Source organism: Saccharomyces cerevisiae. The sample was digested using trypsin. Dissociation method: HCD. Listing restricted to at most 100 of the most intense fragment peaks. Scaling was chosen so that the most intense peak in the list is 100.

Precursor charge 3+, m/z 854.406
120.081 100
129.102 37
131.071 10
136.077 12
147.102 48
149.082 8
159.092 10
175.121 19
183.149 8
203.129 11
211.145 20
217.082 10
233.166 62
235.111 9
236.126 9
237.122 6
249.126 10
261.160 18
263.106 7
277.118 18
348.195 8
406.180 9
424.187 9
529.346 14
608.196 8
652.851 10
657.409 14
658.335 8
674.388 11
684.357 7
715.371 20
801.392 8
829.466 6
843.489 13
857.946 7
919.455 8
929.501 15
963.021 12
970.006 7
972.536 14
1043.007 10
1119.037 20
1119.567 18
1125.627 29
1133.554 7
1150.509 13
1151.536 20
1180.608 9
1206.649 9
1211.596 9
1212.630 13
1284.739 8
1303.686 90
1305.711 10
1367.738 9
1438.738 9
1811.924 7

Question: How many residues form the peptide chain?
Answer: Residue count: 20.

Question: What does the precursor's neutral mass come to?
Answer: 2560.196 Da, calculated as (m/z − 1.00728) × 3.

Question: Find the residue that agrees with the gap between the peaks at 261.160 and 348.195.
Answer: The residue matching the gap of 87.035 is serine (S), residue mass 87.032.

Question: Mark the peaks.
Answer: {"imm(F)": 120.081, "y10": 1303.686, "a2": 233.166, "y1": 175.121, "b2": 261.160, "int. FE": 277.118, "y4": 529.346, "y5": 657.409, "y7": 972.536, "y6": 843.489, "imm(W)": 159.092, "int. SE": 217.082, "y16^2": 1043.007, "int. FE-CO": 249.126, "y9": 1206.649, "int. FS": 235.111, "b3": 348.195, "int. DF": 263.106}

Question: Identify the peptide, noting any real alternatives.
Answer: LFSEM[Oxidation]DEDFKPSFEWQQLIR
Probability correct: 99%

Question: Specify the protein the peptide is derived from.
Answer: Cytochrome B pre-mRNA-processing protein 2 (CBP2, P03874), residues 118 to 137.

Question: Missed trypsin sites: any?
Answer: None were missed.

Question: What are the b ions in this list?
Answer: b2 and b3.

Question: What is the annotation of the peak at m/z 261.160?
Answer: The ion b2 gives the peak at m/z 261.160; it corresponds to the first 2 residues (LF), charge 1+.